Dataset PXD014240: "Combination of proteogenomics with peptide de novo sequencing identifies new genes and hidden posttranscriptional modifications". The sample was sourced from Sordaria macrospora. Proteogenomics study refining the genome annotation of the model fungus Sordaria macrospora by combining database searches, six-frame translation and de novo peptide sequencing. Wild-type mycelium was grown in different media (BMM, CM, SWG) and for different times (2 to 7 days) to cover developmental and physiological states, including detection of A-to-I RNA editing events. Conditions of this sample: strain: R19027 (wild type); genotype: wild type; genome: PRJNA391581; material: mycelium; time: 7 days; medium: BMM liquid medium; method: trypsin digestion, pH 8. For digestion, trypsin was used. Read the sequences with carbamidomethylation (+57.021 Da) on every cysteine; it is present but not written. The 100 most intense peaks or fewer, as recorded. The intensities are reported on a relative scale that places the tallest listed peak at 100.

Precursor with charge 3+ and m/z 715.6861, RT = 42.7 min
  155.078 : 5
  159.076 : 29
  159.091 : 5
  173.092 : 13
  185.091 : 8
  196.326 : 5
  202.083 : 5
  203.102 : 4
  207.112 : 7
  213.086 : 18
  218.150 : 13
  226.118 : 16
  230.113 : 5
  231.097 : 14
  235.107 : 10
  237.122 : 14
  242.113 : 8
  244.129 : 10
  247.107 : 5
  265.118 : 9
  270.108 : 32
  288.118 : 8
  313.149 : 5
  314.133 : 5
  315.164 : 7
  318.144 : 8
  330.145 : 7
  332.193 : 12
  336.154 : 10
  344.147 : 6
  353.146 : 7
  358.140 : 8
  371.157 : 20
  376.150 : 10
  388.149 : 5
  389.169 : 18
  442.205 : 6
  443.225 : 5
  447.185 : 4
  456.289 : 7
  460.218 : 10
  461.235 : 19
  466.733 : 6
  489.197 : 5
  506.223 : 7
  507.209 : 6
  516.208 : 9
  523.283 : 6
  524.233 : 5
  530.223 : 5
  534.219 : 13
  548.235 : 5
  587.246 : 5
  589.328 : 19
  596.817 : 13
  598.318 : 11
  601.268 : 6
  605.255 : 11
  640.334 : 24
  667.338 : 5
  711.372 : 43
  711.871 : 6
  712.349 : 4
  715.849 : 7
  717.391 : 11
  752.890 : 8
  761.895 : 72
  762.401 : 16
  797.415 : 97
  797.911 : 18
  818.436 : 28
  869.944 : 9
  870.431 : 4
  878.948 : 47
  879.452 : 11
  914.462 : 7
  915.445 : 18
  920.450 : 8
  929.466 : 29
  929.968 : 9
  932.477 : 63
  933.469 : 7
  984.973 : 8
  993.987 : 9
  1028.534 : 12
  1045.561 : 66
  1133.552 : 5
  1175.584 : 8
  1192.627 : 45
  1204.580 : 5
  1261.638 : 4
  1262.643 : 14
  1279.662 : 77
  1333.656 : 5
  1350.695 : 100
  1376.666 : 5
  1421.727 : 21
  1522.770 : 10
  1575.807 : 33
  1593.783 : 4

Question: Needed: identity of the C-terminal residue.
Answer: Lysine, written K.

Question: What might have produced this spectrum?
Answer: GTETYATAASFLNTQKENAK
Confidence in the match: 0.99
Alternative assignments: -

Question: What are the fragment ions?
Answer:
- 1350.695: y12
- 797.415: y15 2+
- 1279.662: y11
- 761.895: y14 2+
- 1045.561: y9
- 932.477: y8
- 878.948: y16 2+
- 1192.627: y10
- 711.372: y13 2+
- 1575.807: y15-H2O
- 270.108: b3-H2O
- 159.076: b2
- 929.466: y17 2+
- 818.436: y7
- 640.334: y11 2+
- 1421.727: y13
- 371.157: b4-H2O
- 461.235: y4
- 589.328: y5
- 915.445: y8-NH3
- 797.911: y15 2+ 13C
- 389.169: b4
- 213.086: internal TE-H2O
- 226.118: internal ATA-H2O
- 762.401: y14 2+ 13C
- 1262.643: y11-NH3
- 237.122: internal TY-CO
- 231.097: internal TE
- 596.817: y10 2+
- 534.219: b5-H2O
- 218.150: y2
- 173.092: internal AT
- 332.193: y3
- 1028.534: y9-NH3
- 717.391: y6
- 879.452: y16 2+ 13C
- 605.255: b6-H2O
- 336.154: internal TYA
- 244.129: internal ATA
- 1522.770: y14
- 235.107: internal YA
- 265.118: internal TY
- 993.987: y18 2+
- 869.944: y16-H2O 2+
- 929.968: y17 2+ 13C
- 288.118: b3
- 752.890: y14-H2O 2+
- 984.973: y18-H2O 2+
- 318.144: internal TYA-H2O
- 914.462: y8-H2O
- 315.164: y3-NH3
- 207.112: internal YA-CO
- 523.283: y9 2+
- 711.871: y13 2+ 13C
- 230.113: internal TQ
- 1333.656: y12-NH3
- 443.225: y4-H2O
- 667.338: y12-NH3 2+
- 247.107: internal TY-H2O
- 870.431: y16-NH3 2+
- 203.102: internal TE-CO
- 1261.638: y11-H2O